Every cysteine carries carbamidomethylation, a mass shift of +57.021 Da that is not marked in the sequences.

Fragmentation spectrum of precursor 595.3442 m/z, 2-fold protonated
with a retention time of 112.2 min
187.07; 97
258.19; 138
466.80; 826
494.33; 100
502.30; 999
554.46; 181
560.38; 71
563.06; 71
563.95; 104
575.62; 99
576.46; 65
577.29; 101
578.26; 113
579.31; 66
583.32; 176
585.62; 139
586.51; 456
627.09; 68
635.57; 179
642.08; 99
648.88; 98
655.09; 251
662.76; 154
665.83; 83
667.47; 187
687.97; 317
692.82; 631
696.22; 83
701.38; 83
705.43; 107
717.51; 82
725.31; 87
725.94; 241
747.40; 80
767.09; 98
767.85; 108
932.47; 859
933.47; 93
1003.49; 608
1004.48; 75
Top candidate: SVAPELVSFLK
Probability: 90%
Other candidates: -
Modified residues: none
Mass error: -1.3 ppm
Intensity explained: 51%
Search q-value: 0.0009
Precursor neutral mass: 1188.674 Da
Order not shown by the fragments: S1-V2, P4-V7, S8-K11
Peaks accounted for:
187.07; 97 b(2)
258.19; 138 b(3)
466.80; 826 y(8)++
494.33; 100 y(4)
502.30; 999 y(9)++
554.46; 181 n/a
560.38; 71 n/a
563.06; 71 n/a
563.95; 104 n/a
575.62; 99 n/a
576.46; 65 n/a
577.29; 101 n/a
578.26; 113 n/a
579.31; 66 n/a
583.32; 176 n/a
585.62; 139 n/a
586.51; 456 precursor-H2O++
627.09; 68 n/a
635.57; 179 n/a
642.08; 99 n/a
648.88; 98 n/a
655.09; 251 n/a
662.76; 154 n/a
665.83; 83 n/a
667.47; 187 n/a
687.97; 317 n/a
692.82; 631 n/a
696.22; 83 b(7)
701.38; 83 n/a
705.43; 107 n/a
717.51; 82 n/a
725.31; 87 n/a
725.94; 241 n/a
747.40; 80 n/a
767.09; 98 n/a
767.85; 108 n/a
932.47; 859 y(8)
933.47; 93 y(8) M+1
1003.49; 608 y(9)
1004.48; 75 y(9) M+1

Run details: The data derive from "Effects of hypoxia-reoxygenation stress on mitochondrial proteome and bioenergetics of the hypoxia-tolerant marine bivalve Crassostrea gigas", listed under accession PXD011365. The sample was sourced from Magallana gigas. Digest: trypsin. Method used for fragmentation: CID. Low-resolution MS/MS; allow 0.5 m/z on fragment masses.